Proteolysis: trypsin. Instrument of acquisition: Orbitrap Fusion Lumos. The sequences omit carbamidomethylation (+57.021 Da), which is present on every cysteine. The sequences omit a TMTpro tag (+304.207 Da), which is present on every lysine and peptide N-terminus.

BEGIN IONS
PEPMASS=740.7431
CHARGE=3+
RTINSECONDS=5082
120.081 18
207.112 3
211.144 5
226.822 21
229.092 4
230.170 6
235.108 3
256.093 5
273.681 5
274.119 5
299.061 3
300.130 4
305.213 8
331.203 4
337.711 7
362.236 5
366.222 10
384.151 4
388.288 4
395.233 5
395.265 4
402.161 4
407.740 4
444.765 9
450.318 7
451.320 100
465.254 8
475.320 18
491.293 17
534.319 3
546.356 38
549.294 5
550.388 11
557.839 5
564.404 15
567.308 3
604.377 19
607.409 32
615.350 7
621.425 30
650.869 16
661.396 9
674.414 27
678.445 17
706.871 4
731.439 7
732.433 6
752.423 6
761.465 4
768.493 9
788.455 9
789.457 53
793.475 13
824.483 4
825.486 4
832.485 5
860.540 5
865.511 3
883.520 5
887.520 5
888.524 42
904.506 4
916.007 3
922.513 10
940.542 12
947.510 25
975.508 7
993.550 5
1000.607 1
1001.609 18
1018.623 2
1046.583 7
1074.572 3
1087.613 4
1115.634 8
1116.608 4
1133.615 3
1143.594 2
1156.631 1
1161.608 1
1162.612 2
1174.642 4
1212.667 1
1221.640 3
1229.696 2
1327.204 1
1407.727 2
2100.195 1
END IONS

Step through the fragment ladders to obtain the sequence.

Given a precursor m/z of 740.7431 and a charge of 3+, the neutral mass equals 2219.207 Da.

The y ions, taken from the C-terminus, build up from water plus a proton (19.018):
y1 451.320: +432.302 = K(+304.21)
y2 564.404: +113.084 = L/I
y3 621.425: +57.021 = G
y4 768.493: +147.068 = F
y5 883.520: +115.027 = a mass that would fit D
y6 940.542: +57.022 = G
y7 1087.613: +147.071 = F
y8 1174.642: +87.029 = S
Delta (MH+ - last y): 1045.57 = an unread stretch

The b series is read from the N-terminus and starts from a proton (1.007):
b1 362.236: +361.229 = G with the terminal +304.21
b2 475.320: +113.084 = L/I
b3 546.356: +71.036 = A
b4 674.414: +128.058 = Q
b5 731.439: +57.025 = G
b6 832.485: +101.046 = T
b7 947.510: +115.025 = D
b8 1046.583: +99.073 = V
b9 1133.615: +87.032 = S

These singly charged ions give only part of the sequence: GLAQGTDVSFG{115.027}FGLK. Each L may be isoleucine.

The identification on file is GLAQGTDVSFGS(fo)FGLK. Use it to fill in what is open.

115.027 = S(fo) (calculated 115.027)
Whole peptide: calculated 2219.208 Da, measured 2219.207.

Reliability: 0.90
Peak identities: 451.320 [y1]; 546.356 [b3]; 621.425 [y3]; 674.414 [b4]; 947.510 [b7]; 120.081 [immonium F]; 475.320 [b2]; 564.404 [y2]; 940.542 [y6]; 768.493 [y4]; 305.213 [tag ion]; 1046.583 [b8]; 731.439 [b5]; 362.236 [b1]; 883.520 [y5]; 832.485 [b6]; 1087.613 [y7]; 402.161 [internal QGTD]; 1174.642 [y8]; 865.511 [y5-18]; 1133.615 [b9]; 1156.631 [y8-18]